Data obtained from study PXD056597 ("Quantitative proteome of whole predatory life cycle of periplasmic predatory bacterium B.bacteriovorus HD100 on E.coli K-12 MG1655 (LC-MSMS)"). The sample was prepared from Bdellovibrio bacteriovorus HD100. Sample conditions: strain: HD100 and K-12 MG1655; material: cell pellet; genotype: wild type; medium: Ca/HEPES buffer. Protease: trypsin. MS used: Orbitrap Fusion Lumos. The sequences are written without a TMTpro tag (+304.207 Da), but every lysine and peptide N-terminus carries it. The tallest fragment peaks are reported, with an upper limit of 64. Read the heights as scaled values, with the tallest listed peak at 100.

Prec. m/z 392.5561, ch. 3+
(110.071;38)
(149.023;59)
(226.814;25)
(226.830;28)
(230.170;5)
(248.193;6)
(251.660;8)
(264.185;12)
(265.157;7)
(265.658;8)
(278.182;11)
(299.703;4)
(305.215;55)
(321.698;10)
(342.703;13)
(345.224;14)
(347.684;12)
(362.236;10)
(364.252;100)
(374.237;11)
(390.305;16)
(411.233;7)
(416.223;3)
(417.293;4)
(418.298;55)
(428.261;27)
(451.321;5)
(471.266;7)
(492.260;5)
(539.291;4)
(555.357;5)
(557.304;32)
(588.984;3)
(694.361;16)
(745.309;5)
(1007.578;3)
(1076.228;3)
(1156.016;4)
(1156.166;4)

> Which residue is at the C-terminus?
The residue is arginine (R).

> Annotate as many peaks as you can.
110.071 H immonium
278.182 b2++
305.215 intact tag
342.703 b3++
345.224 y3
390.305 a1
416.223 b4++
418.298 b1
428.261 y4-CH4SO
492.260 y4
555.357 b2
557.304 y5-CH4SO
694.361 y6-CH4SO

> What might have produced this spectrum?
LHEM[+15.9949]GLR - probable